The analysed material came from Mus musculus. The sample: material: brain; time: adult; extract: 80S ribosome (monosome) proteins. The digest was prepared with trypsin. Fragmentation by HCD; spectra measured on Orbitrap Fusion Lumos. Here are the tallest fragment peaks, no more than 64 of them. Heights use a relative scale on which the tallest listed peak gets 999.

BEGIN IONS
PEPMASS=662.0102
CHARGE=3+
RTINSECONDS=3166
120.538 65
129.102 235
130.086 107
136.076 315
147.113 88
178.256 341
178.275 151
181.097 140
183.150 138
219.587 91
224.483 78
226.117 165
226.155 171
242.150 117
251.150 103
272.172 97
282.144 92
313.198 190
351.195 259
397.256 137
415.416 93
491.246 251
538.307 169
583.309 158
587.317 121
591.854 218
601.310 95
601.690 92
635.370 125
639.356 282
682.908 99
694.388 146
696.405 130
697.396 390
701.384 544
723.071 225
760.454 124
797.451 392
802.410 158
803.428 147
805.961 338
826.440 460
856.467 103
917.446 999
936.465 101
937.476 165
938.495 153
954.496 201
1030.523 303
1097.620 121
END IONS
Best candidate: [+43.0058]-LRPQTYDLQESNVHLK - very likely, 85%
Chemical formula: C86H138N26O28 | Precursor error: -4.3 ppm | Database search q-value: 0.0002 | Protein match: Septin-8 (Septin8, Q8CHH9) | Neutral mass: 1983.009 Da | Order not shown by the fragments: L1-R2, P3-Q4, S11-V13, H14-L15
Ions assigned:
mz,ion
129.102,a1
130.086,y1-NH3
136.076,immonium Y
147.113,y1
226.117,PQ internal
242.150,LQ internal
251.150,HL internal
313.198,b2
397.256,y3
538.307,b4
639.356,b5
697.396,y6
802.410,b6
826.440,y7
917.446,b7
937.476,y8-NH3
954.496,y8
1030.523,b8